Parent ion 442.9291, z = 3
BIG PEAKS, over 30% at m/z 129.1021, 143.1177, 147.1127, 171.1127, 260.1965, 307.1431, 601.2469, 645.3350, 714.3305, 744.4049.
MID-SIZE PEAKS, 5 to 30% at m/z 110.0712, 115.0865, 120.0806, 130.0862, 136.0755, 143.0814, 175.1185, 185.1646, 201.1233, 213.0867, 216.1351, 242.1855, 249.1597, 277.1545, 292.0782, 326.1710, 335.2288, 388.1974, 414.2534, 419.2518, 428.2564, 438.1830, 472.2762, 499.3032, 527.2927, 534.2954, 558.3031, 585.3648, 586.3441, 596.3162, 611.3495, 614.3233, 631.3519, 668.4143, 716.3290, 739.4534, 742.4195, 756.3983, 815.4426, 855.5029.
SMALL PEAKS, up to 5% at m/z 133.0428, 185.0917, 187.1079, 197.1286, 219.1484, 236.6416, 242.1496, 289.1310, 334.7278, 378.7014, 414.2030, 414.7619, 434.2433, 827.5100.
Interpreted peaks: 147.1127 = y1 +K | 260.1965 = y2 +L | 472.2762 = y4 +PD | 236.6416 = y4^2 | 585.3648 = y5 +L | 527.2927 = b5 | 614.3233 = b6 +S | 742.4195 = b7 +K | 855.5029 = b8 +L | 428.2564 = b8^2 | 534.2954 = b10^2 +PD | 129.1021 = y1-18 | 130.0862 = y1-17 | 242.1855 = y2-18 | 596.3162 = b6-18 | 419.2518 = b8-18^2 | 827.5100 = a8 | 242.1496 = internal AGL | 326.1710 = internal LPD
Possible peptides:
1) ERAGLSKLPDLK (99%)
Monoisotopic mass: 1325.7667 Da; Precursor mass error: -0.9 ppm; Backbone bonds with an ion: 6 of 11; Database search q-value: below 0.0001

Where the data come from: Species in the dataset: Homo sapiens and Mus musculus. Conditions of this sample: strain: C57BL/6; material: cerebellum; genotype: wild type; extract: whole tissue lysate (8 M urea); method: Orbitrap Exploris 480. Digested with trypsin. Fragmented using HCD.